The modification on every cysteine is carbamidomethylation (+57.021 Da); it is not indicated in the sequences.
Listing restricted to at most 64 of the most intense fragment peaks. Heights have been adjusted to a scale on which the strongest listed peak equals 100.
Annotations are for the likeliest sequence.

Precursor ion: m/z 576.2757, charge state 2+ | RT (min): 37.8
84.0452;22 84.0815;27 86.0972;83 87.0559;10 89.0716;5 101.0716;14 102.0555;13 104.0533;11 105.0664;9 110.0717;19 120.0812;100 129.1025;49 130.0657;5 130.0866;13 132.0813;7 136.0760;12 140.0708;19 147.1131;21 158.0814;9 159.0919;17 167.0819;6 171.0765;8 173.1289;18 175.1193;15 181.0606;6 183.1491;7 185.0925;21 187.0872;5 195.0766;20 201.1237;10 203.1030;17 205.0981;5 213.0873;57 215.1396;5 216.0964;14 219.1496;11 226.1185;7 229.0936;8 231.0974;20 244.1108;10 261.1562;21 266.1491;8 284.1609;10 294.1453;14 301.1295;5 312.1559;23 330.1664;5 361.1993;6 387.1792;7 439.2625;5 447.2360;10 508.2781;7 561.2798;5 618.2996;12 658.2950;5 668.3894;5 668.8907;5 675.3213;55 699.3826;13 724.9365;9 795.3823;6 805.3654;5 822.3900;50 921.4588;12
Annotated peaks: y1 = 147.1131, y2 = 261.1562, y3 = 447.2360, y4 = 561.2798, y5 = 618.2996, y6 = 675.3213, y7 = 822.3900, y8 = 921.4588, b2 = 231.0974, b3 = 330.1664, y1-H2O = 129.1025, y1-NH3 = 130.0866, y6-NH3 = 658.2950, y7-NH3 = 805.3654, b2-H2O = 213.0873, b3-H2O = 312.1559, a1 = 102.0555, a2 = 203.1030, internal-TV-CO = 173.1289, internal-TV = 201.1237, internal-FG = 205.0981, internal-GGN = 229.0936, internal-NW = 301.1295, E-H2O immonium = 84.0452, K-NH3 immonium = 84.0815, N immonium = 87.0559, F immonium = 120.0812, W immonium = 159.0919
Suggested sequence: ETVFGGNWNK
ID confidence: very likely, 90%
Other possibilities: none close
Chemical formula: C52H74N14O16
Calculated mass: 1150.5407 Da
Error: -3.4 ppm
Share of listed intensity explained: 59%
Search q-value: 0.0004
Measured neutral mass: 1150.537 Da

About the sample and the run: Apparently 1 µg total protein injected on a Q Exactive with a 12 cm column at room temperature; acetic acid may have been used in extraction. Proteolytic enzyme: trypsin. Fragmentation was done with HCD.